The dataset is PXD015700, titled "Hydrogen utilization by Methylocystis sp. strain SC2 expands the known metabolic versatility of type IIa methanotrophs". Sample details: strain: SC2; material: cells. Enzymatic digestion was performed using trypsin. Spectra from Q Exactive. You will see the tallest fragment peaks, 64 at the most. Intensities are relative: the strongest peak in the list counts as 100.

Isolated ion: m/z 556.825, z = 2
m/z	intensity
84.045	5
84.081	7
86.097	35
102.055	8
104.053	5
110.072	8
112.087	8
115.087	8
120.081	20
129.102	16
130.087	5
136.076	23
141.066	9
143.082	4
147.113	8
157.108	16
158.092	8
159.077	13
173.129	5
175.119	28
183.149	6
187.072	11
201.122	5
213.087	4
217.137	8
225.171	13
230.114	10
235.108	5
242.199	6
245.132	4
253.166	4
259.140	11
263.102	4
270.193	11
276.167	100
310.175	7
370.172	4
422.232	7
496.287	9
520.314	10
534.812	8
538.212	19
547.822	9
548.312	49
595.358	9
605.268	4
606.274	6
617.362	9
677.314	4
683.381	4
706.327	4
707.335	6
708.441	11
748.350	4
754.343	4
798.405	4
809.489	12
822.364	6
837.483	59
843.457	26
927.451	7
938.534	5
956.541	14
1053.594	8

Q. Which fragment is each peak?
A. 175.119 -> y1 +R | 276.167 -> y2 +T | 617.362 -> y5 +VIE | 843.457 -> y7 +PE | 422.232 -> y7++ | 956.541 -> y8 +L | 270.193 -> b2 +RL | 496.287 -> b4 +PE | 595.358 -> b5 +V | 708.441 -> b6 +I | 837.483 -> b7 +E | 938.534 -> b8 +T | 157.108 -> y1-H2O | 158.092 -> y1-NH3 | 259.140 -> y2-NH3 | 253.166 -> b2-NH3 | 242.199 -> a2 | 809.489 -> a7 | 547.822 -> p-H2O++ | 548.312 -> p-NH3++ | 84.045 -> Imm-E-H2O | 86.097 -> Imm-L/I | 102.055 -> Imm-E | 112.087 -> Imm-R-NH3

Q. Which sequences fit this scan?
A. RLPEVIETR, firm

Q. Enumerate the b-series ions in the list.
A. b2, b4, b5, b6, b7 and b8.

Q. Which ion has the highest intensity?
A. The signal at m/z 276.167 is annotated y2: the last 2 residues (TR), charge 1+.

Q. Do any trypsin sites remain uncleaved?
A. The chain stayed uncut after R1, which makes 1.